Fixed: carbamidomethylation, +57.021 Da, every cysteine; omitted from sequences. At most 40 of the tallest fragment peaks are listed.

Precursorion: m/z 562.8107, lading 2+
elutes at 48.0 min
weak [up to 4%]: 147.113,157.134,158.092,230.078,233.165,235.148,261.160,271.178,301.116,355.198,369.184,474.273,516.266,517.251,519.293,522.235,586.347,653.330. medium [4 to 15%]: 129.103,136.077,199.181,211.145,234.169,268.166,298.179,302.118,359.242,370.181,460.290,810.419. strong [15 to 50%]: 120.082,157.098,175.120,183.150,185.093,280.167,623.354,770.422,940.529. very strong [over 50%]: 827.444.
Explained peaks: 120.082 -> imm F | 136.077 -> imm Y | 157.098 -> a_2+ | 158.092 -> y_1-NH3+ | 175.120 -> y_1+ | 183.150 -> internal-PL-CO | 185.093 -> b_2+ | 211.145 -> internal-PL | 268.166 -> internal-PLG | 271.178 -> y_2-NH3+ | 280.167 -> b_3-H2O+ | 298.179 -> b_3+ | 355.198 -> b_4+ | 359.242 -> y_3+ | 460.290 -> y_4+ | 519.293 -> y_9++ | 623.354 -> y_5+ | 770.422 -> y_6+ | 810.419 -> y_7-NH3+ | 827.444 -> y_7+ | 940.529 -> y_8+
Leading candidate: SPLGFYTALR (near certain, 99%)
Mods: none | Theoretical neutral mass: 1123.6026 Da | Share of listed intensity explained: 86% | Backbone bonds with an ion: 8 of 9 | Residues whose order the peaks leave open: A8-L9

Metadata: The sample was prepared from Homo sapiens. Frag. method: HCD.